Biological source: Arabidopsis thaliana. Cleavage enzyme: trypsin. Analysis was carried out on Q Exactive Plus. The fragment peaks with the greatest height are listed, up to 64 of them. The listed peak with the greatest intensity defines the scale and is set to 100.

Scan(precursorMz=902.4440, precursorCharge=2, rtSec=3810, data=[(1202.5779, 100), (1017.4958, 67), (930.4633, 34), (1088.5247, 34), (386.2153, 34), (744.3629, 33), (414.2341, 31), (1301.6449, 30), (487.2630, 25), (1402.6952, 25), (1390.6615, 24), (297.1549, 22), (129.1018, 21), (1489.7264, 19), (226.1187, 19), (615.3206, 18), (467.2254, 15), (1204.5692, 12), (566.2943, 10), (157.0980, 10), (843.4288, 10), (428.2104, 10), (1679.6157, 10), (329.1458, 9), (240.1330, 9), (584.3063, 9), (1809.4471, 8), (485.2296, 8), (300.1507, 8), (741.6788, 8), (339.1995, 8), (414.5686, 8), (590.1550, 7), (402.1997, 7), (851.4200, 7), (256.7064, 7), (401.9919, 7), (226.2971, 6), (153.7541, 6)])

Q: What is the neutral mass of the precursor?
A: Using (m/z − 1.00728) × 2, the mass is 1802.873 Da.

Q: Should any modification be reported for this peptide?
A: No, nothing to report.

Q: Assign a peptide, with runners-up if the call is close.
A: GVSASTVNASSVEQTPNR 0.99

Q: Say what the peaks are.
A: a2 at 129.1018; b2 at 157.0980; b3-H2O at 226.1187; b4-H2O at 297.1549; y3 at 386.2153; b5 at 402.1997; y4 at 487.2630; b7-H2O at 584.3063; y5 at 615.3206; y6 at 744.3629; y7 at 843.4288; y8 at 930.4633; y9 at 1017.4958; y10 at 1088.5247; y11 at 1202.5779; y12 at 1301.6449; y13 at 1402.6952; y14 at 1489.7264